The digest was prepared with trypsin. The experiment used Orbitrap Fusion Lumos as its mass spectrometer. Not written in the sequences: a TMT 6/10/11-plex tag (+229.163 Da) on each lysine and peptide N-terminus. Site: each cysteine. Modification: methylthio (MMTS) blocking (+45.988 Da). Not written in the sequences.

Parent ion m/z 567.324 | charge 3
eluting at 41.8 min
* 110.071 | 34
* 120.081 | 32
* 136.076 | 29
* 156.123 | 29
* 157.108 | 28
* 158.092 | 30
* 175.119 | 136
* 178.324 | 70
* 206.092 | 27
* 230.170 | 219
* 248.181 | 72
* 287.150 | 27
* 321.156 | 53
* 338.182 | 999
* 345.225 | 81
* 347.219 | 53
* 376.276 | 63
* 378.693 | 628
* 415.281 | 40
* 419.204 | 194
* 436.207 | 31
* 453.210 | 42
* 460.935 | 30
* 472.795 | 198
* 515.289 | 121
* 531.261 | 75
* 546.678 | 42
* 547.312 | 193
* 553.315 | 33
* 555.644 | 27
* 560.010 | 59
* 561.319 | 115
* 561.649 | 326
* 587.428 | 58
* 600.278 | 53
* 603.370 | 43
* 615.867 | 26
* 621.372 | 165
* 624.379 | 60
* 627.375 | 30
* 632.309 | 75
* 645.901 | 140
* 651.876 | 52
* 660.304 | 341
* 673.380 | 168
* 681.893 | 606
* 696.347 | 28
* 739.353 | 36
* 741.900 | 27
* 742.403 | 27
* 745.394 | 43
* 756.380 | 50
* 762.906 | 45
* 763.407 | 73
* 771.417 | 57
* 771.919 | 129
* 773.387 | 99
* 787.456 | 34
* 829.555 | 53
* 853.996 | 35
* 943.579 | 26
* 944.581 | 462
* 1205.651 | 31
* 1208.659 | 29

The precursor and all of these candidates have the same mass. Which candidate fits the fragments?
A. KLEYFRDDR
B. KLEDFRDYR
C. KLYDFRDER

(B)
For the b and y ions, the match counts are 5 for A, 13 for B and 3 for C.

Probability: 0.99
Peak identities: 120.081 imm(F), 136.076 imm(Y), 157.108 y1-H2O, 158.092 y1-NH3, 175.119 y1, 230.170 tag ion, 321.156 y2-NH3, 338.182 y2, 378.693 y5^2, 415.281 b3^2, 419.204 int. DFR, 436.207 y6^2, 453.210 y3, 472.795 b4^2, 561.319 parent-H2O^3, 561.649 parent-NH3^3, 587.428 b1, 615.867 b6-NH3^2, 624.379 b6^2, 673.380 b7-NH3^2, 681.893 b7^2, 739.353 y5-NH3, 756.380 y5, 829.555 b3, 944.581 b4